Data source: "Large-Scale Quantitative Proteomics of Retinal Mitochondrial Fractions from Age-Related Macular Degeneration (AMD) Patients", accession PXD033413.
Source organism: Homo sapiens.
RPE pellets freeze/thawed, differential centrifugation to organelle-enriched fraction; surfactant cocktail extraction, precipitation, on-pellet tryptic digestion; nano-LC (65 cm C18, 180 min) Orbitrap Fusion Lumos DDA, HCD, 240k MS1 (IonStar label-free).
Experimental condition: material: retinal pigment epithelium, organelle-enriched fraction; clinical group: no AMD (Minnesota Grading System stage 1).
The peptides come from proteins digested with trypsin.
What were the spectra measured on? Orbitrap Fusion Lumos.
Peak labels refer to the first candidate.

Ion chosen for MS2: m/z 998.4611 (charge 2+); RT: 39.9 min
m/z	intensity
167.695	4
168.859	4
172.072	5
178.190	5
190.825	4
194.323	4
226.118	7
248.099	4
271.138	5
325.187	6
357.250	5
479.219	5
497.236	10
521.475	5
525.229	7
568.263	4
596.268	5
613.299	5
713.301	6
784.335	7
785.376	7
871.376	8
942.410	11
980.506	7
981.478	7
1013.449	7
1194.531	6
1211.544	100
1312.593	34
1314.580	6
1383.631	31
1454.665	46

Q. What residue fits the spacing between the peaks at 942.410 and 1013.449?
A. The step is 71.039; alanine (A) has residue mass 71.037 and matches it.

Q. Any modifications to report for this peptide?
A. The answer is yes: carbamidomethylation on C17.

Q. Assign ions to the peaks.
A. b2 (172.07), b3 (271.14), b6-NH3 (525.23), b7-NH3 (596.27), b7 (613.30), y5 (713.30), y6 (784.34), b9 (785.38), y7 (871.38), y8 (942.41), y9 (1013.45), y11-NH3 (1194.53), y11 (1211.54), y12 (1312.59), y13 (1383.63), y14 (1454.67)

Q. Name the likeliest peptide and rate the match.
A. GNVDGVAATPTAASASC[Carbamidomethyl]QYR - 0.99

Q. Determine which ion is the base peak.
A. What appears at m/z 1211.544 is y11, namely the last 11 residues (PTAASASCQYR), charge 1+.

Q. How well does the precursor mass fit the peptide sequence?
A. We calculate m/z 998.4631, so the error is -2.0 ppm.

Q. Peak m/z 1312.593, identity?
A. The peak at m/z 1312.593 comes from y12, that is, the last 12 residues (TPTAASASCQYR), charge 1+.